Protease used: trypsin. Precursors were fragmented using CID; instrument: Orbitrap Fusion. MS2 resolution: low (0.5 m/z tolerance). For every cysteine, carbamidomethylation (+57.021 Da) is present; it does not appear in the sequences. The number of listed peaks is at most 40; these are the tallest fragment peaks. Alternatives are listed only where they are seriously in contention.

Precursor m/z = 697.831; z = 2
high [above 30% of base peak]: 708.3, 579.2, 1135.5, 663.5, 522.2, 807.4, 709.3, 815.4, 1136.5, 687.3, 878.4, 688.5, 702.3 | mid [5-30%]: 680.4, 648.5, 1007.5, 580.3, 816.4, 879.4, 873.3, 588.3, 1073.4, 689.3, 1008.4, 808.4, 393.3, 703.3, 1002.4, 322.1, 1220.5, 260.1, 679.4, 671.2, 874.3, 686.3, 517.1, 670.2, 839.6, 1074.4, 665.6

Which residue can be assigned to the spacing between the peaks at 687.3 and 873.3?
The distance between the peaks is 186.0, which fits the residue mass of tryptophan (W), 186.1.

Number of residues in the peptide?
11 residues long.

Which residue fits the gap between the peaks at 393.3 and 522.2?
The difference is 128.9, which corresponds to glutamate (E), residue mass 129.0.

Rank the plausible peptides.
{"VCQEAVWEAFR": "firm, 99%"}

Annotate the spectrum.
260.1 [b(2)+]; 322.1 [y(2)+]; 393.3 [y(3)+]; 517.1 [b(4)+]; 522.2 [y(4)+]; 588.3 [b(5)+]; 648.5 [y(10)++]; 670.2 [b(6)-NH3+]; 687.3 [b(6)+]; 708.3 [y(5)+]; 709.3 [y(5)+ isotope]; 807.4 [y(6)+]; 808.4 [y(6)+ isotope]; 873.3 [b(7)+]; 874.3 [b(7)+ isotope]; 878.4 [y(7)+]; 879.4 [y(7)+ isotope]; 1002.4 [b(8)+]; 1007.5 [y(8)+]; 1008.4 [y(8)+ isotope]; 1073.4 [b(9)+]; 1074.4 [b(9)+ isotope]; 1135.5 [y(9)+]; 1136.5 [y(9)+ isotope]; 1220.5 [b(10)+]